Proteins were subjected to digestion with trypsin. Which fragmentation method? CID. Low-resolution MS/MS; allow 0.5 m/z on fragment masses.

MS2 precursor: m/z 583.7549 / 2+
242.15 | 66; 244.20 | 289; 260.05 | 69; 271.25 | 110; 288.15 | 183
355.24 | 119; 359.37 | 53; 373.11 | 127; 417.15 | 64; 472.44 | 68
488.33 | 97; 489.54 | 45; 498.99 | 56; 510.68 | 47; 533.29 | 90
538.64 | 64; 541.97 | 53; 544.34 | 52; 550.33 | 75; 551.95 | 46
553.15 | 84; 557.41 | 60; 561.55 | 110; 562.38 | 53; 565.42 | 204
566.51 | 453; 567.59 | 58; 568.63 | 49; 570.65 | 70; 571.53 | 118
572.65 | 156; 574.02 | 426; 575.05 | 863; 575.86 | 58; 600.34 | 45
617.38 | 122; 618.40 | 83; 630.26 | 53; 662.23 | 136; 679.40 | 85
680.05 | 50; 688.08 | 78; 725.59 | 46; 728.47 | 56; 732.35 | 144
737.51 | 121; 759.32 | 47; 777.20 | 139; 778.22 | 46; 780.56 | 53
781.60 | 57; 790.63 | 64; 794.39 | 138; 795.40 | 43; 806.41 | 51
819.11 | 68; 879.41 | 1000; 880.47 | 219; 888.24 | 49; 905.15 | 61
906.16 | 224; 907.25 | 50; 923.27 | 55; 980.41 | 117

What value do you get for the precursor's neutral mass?
Applying (m/z − 1.00728) × 2 yields 1165.495 Da.

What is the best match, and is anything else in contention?
WTFDEDEPK (very strong)

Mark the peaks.
y2 +PK at 244.20 | y3 +E at 373.11 | y4 +D at 488.33 | y5 +E at 617.38 | y6 +D at 732.35 | y7 +F at 879.41 | y8 +T at 980.41 | b2 +WT at 288.15 | b4 +FD at 550.33 | b5 +E at 679.40 | b6 +D at 794.39 | y3-18 at 355.24 | y5-17 at 600.34 | b3-18 at 417.15 | precursor-18^2+ at 575.05 | b6 iso1 at 795.40 | y7 iso1 at 880.47

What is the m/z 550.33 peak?
m/z 550.33: b4, the first 4 residues (WTFD), charge 1+.

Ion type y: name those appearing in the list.
y2, y3, y4, y5, y6, y7 and y8.